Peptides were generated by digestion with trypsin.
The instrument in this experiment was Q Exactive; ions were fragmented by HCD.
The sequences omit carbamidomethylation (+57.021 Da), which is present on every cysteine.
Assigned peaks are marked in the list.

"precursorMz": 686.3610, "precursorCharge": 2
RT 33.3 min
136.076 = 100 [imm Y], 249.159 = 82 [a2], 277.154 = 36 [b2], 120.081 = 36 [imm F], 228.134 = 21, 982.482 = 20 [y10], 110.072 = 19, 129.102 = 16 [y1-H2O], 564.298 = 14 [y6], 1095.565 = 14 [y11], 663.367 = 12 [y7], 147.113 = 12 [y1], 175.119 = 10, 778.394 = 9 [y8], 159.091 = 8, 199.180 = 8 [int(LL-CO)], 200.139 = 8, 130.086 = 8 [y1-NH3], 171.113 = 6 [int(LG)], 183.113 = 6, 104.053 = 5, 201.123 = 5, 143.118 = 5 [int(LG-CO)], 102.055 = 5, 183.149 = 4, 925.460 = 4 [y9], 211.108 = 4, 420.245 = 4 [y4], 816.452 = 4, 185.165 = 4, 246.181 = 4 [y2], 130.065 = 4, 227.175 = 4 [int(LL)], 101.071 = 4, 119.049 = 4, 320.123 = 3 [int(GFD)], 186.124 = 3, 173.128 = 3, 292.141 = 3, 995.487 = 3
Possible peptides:
1. YLLGFDVGSSSVK - confident, 99%
PTMs: none; Calculated mass: 1370.7082 Da; Error: -0.5 ppm; Backbone bonds with an ion: 9 of 12; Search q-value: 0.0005; Neutral mass: 1370.707 Da; Residues the ladder does not order: Y1-L2, G8-S9